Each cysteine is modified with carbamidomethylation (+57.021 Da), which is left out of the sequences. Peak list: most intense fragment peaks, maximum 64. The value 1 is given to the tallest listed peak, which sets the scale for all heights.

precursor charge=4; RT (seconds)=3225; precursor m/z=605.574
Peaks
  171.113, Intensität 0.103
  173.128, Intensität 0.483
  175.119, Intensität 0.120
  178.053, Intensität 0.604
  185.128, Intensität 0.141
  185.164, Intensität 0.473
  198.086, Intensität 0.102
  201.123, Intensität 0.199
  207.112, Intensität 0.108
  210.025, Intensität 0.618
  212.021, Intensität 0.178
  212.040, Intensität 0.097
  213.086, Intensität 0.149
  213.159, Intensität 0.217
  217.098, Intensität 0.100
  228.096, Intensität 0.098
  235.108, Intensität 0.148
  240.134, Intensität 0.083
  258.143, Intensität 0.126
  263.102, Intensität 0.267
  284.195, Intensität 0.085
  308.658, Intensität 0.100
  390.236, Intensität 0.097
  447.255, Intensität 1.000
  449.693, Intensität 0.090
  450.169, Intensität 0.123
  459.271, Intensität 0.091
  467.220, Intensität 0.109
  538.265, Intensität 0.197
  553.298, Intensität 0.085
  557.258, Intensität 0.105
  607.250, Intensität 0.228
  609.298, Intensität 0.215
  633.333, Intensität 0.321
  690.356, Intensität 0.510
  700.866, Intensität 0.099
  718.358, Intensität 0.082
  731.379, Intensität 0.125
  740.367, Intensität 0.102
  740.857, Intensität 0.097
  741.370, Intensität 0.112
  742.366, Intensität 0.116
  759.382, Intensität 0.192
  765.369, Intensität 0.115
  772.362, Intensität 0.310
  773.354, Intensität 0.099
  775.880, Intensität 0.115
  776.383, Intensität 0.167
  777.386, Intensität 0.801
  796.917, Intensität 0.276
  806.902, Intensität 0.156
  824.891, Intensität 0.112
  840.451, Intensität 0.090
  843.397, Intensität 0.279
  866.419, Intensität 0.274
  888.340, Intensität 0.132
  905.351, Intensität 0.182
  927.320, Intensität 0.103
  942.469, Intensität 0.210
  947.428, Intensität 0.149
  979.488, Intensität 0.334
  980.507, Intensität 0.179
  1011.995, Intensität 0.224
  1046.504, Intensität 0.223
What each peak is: 718.358 y6; 947.428 y8 +ND; 1046.504 y9 +V; 796.917 y14^2; 1011.995 y18^2; 213.159 b2 +IV; 284.195 b3 +A; 258.143 y2-18; 185.164 a2
Hits:
  IVAISLDDPKAHLVNDVEDVEK, 90%
Molecular formula: C106H175N27O37 | Explained intensity: 14% | Neutral mass: 2418.267 Da

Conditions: Species sampled: Arabidopsis thaliana. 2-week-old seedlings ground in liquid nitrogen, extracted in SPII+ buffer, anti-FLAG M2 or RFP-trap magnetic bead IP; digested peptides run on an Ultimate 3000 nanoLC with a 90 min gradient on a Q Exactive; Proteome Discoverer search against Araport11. Experimental condition: strain: Col-0; material: seedlings; time: 2 weeks old. Protease: trypsin. Acquisition: HCD on Q Exactive.